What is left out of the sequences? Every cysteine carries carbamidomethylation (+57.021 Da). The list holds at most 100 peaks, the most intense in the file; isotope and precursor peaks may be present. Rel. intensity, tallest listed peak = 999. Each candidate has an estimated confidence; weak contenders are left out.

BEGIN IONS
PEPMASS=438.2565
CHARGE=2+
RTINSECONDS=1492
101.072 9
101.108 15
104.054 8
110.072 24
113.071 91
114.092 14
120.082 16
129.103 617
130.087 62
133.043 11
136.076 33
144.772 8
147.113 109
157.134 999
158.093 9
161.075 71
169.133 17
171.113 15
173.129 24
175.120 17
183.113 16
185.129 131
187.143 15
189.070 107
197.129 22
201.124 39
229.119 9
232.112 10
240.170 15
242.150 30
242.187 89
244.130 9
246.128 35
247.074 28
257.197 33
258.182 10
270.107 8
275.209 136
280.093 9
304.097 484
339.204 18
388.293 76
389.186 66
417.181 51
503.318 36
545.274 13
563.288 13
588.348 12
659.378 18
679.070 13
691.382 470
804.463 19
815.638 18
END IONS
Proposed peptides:
1. AIGMDLKK [very high]
PTMs: none; Molecular formula: C38H70N10O11S; Calculated mass: 874.4946 Da; Explained intensity: 86%; Cleavages seen: 7 of 7; Protein: Glutamate dehydrogenase (HMPREF9195_02299, A0AA87NKC4)
Annotation: {"101.108": "K immonium", "104.054": "M immonium", "129.103": "y(1)-H2O", "130.087": "y(1)-NH3", "147.113": "y(1)", "157.134": "a(2)", "161.075": "int GM-CO", "171.113": "int IG", "185.129": "b(2)", "189.070": "int GM", "201.124": "int DL-CO", "229.119": "int DL", "242.150": "b(3)", "242.187": "int LK", "247.074": "int MD", "257.197": "y(2)-H2O", "258.182": "y(2)-NH3", "275.209": "y(2)", "304.097": "int GMD", "388.293": "y(3)", "417.181": "int IGMD", "503.318": "y(4)", "691.382": "y(6)", "804.463": "y(7)"}

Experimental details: Conditions of this sample: material: cell pellet. The digestion used trypsin. These spectra were measured on Q Exactive.